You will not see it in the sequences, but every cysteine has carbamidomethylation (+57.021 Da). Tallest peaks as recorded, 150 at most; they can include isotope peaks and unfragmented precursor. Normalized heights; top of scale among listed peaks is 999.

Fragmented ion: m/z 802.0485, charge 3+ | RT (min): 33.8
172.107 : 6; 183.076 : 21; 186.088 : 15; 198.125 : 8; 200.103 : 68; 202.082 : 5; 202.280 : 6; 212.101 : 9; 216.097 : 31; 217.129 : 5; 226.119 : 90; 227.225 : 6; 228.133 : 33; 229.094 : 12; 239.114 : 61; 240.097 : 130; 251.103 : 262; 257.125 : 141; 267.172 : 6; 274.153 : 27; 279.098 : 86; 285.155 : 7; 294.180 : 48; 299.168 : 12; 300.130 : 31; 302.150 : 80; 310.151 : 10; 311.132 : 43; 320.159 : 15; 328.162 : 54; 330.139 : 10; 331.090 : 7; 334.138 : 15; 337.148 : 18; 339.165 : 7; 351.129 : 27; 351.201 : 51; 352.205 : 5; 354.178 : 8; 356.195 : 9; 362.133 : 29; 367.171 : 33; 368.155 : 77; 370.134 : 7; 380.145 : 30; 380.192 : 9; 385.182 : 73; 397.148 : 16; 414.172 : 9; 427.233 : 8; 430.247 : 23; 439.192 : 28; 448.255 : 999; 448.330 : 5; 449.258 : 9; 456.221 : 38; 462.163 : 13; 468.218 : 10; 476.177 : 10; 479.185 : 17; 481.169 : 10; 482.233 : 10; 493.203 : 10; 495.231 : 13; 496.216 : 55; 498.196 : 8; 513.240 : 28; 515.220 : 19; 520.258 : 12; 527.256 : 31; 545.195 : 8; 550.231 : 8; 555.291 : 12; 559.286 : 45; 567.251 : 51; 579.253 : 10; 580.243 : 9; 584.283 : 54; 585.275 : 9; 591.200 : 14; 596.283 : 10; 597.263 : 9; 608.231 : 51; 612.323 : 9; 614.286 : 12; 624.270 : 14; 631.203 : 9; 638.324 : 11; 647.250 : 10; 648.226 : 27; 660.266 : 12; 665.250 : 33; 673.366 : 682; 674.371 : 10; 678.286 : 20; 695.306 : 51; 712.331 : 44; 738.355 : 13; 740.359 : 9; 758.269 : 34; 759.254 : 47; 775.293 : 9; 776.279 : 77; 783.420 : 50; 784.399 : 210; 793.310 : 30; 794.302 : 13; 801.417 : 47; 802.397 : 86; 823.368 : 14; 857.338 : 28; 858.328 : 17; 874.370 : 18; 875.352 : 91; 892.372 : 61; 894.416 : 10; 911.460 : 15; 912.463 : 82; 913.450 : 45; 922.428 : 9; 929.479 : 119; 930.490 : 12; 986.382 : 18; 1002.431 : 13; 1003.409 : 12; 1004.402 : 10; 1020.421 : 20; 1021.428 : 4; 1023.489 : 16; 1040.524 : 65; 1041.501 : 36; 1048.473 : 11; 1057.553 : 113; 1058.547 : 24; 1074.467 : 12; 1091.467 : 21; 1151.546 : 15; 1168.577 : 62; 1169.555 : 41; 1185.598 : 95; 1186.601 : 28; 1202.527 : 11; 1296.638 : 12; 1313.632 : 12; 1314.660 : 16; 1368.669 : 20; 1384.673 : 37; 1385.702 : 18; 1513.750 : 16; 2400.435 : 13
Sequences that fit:
#1 DYTNNGQVQAQQQQQPQPGFK | 0.99
Modifications: none; Elemental formula: C102H154N32O36; Theoretical neutral mass: 2403.1203 Da; Precursor mass error: +1.4 ppm; Matched intensity: 71%; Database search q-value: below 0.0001; Species: Sordaria macrospora; Measured neutral mass: 2403.124 Da; Stretches of unproven order: D1-Y2, P16-Q17, F20-K21
Peaks accounted for: 172.107 -> int. QA-CO, 186.088 -> int. GQ, 198.125 -> int. QP-CO, 200.103 -> int. QA, 216.097 -> int. TN, 226.119 -> int. QP, 228.133 -> int. QV, 229.094 -> int. NN, 251.103 -> a_2, 257.125 -> int. QQ, 279.098 -> b_2, 285.155 -> int. GQV, 294.180 -> y_2, 299.168 -> int. VQA, 300.130 -> int. NGQ, 302.150 -> int. PGF, 328.162 -> int. QAQ, 330.139 -> int. TNN, 351.201 -> y_3, 352.205 -> y_3 13C, 354.178 -> int. QQP, 362.133 -> b_3-H2O, 380.145 -> b_3, 380.192 -> int. PQPG, 385.182 -> int. QQQ, 414.172 -> int. NNGQ, 430.247 -> y_4-H2O, 448.255 -> y_4, 449.258 -> y_4 13C, 456.221 -> int. QAQQ, 476.177 -> b_4-H2O, 482.233 -> int. QQQP, 493.203 -> int. YTNN, 513.240 -> int. QQQQ, 527.256 -> int. PQPGF, 559.286 -> y_5-NH3, 591.200 -> b_5-NH3, 608.231 -> b_5, 647.250 -> b_6-H2O, 648.226 -> b_6-NH3, 665.250 -> b_6, 673.366 -> y_6, 674.371 -> y_6 13C, 775.293 -> b_7-H2O, 776.279 -> b_7-NH3, 784.399 -> y_7-NH3, 793.310 -> b_7, 874.370 -> b_8-H2O, 875.352 -> b_8-NH3, 892.372 -> b_8, 912.463 -> y_8-NH3, 929.479 -> y_8, 930.490 -> y_8 13C, 1002.431 -> b_9-H2O, 1003.409 -> b_9-NH3, 1020.421 -> b_9, 1021.428 -> b_9 13C, 1040.524 -> y_9-NH3, 1057.553 -> y_9, 1058.547 -> y_9 13C, 1091.467 -> b_10, 1168.577 -> y_10-NH3, 1185.598 -> y_10, 1186.601 -> y_10 13C, 1296.638 -> y_11-NH3, 1384.673 -> y_12

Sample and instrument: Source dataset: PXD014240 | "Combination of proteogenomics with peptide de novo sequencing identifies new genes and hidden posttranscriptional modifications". Species: Sordaria macrospora. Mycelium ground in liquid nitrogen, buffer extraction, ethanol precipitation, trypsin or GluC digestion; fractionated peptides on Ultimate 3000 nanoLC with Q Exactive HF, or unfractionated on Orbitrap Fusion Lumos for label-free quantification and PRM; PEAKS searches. Sample details: strain: R19027 (wild type); genotype: wild type; genome: PRJNA391581; material: mycelium; time: 7 days; medium: BMM liquid medium; method: trypsin digestion, pH 8. The peptides result from digestion with trypsin.